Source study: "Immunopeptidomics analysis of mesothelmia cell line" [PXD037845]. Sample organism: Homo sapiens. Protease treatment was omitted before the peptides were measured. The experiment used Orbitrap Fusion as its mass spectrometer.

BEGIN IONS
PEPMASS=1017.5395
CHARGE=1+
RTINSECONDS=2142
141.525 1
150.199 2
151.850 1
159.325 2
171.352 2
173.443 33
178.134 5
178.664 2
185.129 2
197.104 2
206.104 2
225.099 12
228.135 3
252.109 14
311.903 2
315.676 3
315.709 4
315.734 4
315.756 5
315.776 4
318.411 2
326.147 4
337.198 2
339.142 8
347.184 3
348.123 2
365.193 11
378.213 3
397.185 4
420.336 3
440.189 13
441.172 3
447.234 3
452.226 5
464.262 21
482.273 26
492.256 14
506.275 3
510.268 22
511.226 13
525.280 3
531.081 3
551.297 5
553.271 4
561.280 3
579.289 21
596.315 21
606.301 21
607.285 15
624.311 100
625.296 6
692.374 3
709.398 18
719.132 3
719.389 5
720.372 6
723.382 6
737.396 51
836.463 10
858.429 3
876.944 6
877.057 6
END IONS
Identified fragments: {"185.129": "b2", "510.268": "b5", "624.311": "b6", "737.396": "b7", "836.463": "b8", "492.256": "b5-18", "606.301": "b6-18", "607.285": "b6-17", "719.389": "b7-18", "720.372": "b7-17", "482.273": "a5", "596.315": "a6", "709.398": "a7", "197.104": "internal SH-28", "225.099": "internal SH", "228.135": "internal NI", "252.109": "internal HN", "326.147": "internal TSH", "339.142": "internal SHN", "365.193": "internal HNI", "397.185": "internal ATSH", "440.189": "internal TSHN", "452.226": "internal SHNI", "464.262": "internal HNIV"}
Best match: IATSHNIVY [0.95]
Elemental formula: C46H72N12O14
Intensity explained: 69%
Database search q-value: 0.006
Organism: Homo sapiens
Residues the ladder does not order: I1-A2, T3-H5